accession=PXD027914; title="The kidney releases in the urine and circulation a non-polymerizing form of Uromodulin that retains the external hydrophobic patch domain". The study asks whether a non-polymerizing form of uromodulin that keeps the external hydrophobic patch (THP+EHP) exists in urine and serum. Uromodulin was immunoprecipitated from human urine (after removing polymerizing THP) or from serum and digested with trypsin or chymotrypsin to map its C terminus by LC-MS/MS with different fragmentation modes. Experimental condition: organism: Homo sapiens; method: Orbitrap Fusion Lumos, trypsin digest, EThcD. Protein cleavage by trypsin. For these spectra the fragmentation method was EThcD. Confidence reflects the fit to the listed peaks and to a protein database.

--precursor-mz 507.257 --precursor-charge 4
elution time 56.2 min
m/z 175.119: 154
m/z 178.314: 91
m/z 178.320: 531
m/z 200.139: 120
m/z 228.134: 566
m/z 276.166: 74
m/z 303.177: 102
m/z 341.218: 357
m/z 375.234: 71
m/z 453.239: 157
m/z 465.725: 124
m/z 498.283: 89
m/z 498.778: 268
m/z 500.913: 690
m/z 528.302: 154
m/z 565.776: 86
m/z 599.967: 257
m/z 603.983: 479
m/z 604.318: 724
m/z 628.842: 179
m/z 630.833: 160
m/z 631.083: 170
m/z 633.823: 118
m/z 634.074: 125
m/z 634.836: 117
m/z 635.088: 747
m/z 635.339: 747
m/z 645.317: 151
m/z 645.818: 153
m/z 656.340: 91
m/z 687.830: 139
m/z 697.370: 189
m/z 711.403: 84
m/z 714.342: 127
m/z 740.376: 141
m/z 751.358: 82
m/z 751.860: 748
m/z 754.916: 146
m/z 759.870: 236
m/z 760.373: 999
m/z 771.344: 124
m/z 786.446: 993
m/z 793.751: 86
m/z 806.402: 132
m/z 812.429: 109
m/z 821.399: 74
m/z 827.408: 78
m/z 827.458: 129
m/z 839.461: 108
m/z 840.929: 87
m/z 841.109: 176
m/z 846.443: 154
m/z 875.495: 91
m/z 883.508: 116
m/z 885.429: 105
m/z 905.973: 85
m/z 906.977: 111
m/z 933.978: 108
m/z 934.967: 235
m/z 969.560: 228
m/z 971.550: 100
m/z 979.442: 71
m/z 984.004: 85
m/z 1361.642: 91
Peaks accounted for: 175.119 -> y1 +R, 599.967 -> y14³⁺, 628.842 -> z10²⁺, 697.370 -> z11²⁺ +H, 771.344 -> c6, 979.442 -> c8 +HA, 821.399 -> c13²⁺, 885.429 -> c14²⁺ +Q, 934.967 -> c15²⁺ +V
Possible peptides: {"DLC(cam)DIHHARPVFYQVR": "65%", "DLC(cam)DLHHARPVFYQVR": "25%"}
Neutral mass: 2024.999 Da